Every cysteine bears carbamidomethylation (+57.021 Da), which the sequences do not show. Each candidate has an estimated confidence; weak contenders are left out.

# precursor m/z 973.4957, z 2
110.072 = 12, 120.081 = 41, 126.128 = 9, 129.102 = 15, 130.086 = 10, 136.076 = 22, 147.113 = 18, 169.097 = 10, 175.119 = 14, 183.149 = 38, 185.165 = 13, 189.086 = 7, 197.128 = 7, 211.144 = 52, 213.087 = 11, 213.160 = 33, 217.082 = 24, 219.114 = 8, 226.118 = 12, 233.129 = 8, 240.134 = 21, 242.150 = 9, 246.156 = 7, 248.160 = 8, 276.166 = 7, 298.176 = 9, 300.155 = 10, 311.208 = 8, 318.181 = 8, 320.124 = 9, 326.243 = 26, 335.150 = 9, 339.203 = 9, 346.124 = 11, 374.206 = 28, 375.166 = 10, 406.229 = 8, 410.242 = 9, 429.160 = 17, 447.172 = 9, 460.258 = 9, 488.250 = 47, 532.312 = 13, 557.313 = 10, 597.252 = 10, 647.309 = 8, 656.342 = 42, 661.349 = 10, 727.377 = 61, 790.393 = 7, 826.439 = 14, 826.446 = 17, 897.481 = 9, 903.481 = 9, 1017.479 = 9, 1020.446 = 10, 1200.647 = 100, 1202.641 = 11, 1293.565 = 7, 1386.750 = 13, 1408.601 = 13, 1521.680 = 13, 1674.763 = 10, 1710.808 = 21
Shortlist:
- VLLVLDCLNQMGNTEAR (good)
Modifications: only the fixed ones
Elemental formula: C81H140N24O27S2
Theoretical neutral mass: 1944.9761 Da
Error: +0.4 ppm
Explained intensity: 14%
Bond coverage: 9 of 16
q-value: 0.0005
Precursor neutral mass: 1944.977 Da
Peptide ends: one end was not made by the enzyme
Assigned peaks:
110.072 = 12 (unassigned), 120.081 = 41 (unassigned), 126.128 = 9 (unassigned), 129.102 = 15 (unassigned), 130.086 = 10 (unassigned), 136.076 = 22 (unassigned), 147.113 = 18 (unassigned), 169.097 = 10 (unassigned), 175.119 = 14 (y1), 183.149 = 38 (unassigned), 185.165 = 13 (a2), 189.086 = 7 (unassigned), 197.128 = 7 (unassigned), 211.144 = 52 (unassigned), 213.087 = 11 (unassigned), 213.160 = 33 (b2), 217.082 = 24 (unassigned), 219.114 = 8 (unassigned), 226.118 = 12 (unassigned), 233.129 = 8 (unassigned), 240.134 = 21 (unassigned), 242.150 = 9 (unassigned), 246.156 = 7 (y2), 248.160 = 8 (unassigned), 276.166 = 7 (unassigned), 298.176 = 9 (unassigned), 300.155 = 10 (unassigned), 311.208 = 8 (unassigned), 318.181 = 8 (unassigned), 320.124 = 9 (unassigned), 326.243 = 26 (b3), 335.150 = 9 (unassigned), 339.203 = 9 (unassigned), 346.124 = 11 (unassigned), 374.206 = 28 (unassigned), 375.166 = 10 (unassigned), 406.229 = 8 (unassigned), 410.242 = 9 (unassigned), 429.160 = 17 (unassigned), 447.172 = 9 (unassigned), 460.258 = 9 (unassigned), 488.250 = 47 (unassigned), 532.312 = 13 (unassigned), 557.313 = 10 (unassigned), 597.252 = 10 (unassigned), 647.309 = 8 (y6), 656.342 = 42 (unassigned), 661.349 = 10 (unassigned), 727.377 = 61 (unassigned), 790.393 = 7 (unassigned), 826.439 = 14 (unassigned), 826.446 = 17 (unassigned), 897.481 = 9 (unassigned), 903.481 = 9 (unassigned), 1017.479 = 9 (unassigned), 1020.446 = 10 (y9), 1200.647 = 100 (unassigned), 1202.641 = 11 (unassigned), 1293.565 = 7 (y11), 1386.750 = 13 (unassigned), 1408.601 = 13 (y12), 1521.680 = 13 (y13), 1674.763 = 10 (unassigned), 1710.808 = 21 (unassigned)
Further peaks fit a co-eluting peptide: SEETLSVPSLLEETGGGLK/2 at m/z 973.50, with y1 = 147.113 | b2 = 217.082 | b3 = 346.124 | b4 = 447.172 | y6 = 532.312 | y7 = 661.349 | y8 = 790.393 | y9 = 903.481 | y12 = 1200.647 | y14 = 1386.750

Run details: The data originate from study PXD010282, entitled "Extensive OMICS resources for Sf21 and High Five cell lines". The study covers Spodoptera frugiperda and Trichoplusia ni. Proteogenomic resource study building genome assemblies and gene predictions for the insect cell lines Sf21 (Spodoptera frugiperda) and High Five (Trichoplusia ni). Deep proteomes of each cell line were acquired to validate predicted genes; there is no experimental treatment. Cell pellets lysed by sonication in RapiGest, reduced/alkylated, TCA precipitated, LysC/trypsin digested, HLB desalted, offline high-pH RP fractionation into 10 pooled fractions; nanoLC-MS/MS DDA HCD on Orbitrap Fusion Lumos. Sample conditions: strain: Sf21; material: cells; extract: tryptic peptides, high pH reversed-phase prefractionated; method: MaxQuant Andromeda peak list, HCD FTMS. Enzyme used for proteolysis: trypsin. Where isotope peaks gave a fragment's charge, it was converted to its singly charged m/z.